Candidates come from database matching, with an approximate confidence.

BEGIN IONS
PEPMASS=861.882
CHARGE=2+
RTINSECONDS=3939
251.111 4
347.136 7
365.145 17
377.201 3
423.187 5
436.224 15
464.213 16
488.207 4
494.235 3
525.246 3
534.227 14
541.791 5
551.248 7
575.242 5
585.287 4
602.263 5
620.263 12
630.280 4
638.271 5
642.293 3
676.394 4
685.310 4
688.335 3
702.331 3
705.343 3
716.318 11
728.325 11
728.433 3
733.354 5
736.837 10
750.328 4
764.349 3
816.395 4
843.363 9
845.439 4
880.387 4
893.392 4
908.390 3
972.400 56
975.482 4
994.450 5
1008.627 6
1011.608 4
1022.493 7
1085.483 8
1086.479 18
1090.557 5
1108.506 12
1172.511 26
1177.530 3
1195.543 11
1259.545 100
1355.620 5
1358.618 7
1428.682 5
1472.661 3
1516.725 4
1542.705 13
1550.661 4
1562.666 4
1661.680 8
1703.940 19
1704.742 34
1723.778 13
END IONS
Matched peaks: b3-H2O 347.136, b3 365.145, y3 423.187, b4 464.213, y4 494.235, b5-NH3 534.227, b5 551.248, b6-H2O 620.263, y11++ 630.280, b6 638.271, y6 728.325, b7-H2O 733.354, y13++ 736.837, y7 843.363, y8 972.400, y9 1085.483, y10 1172.511, y11-CH4SO 1195.543, y11 1259.545, y12 1358.618, y13 1472.661
Suggested sequence: YSNVSSIEDSFAM[Oxidation]EK
Conf.: 99%
Chemical formula: C73H111N17O29S | Calculated mass: 1721.7454 Da | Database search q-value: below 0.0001 | Observed mass: 1721.749 Da | Order taken from the database: Y1-S2, S10-F11, M13-K15

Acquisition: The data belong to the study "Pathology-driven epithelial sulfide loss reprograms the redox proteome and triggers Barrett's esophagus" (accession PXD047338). The analysed material came from Homo sapiens. Conditions of this sample: material: esophageal biopsy. Protease used: trypsin. Spectra were acquired on timsTOF Pro 2.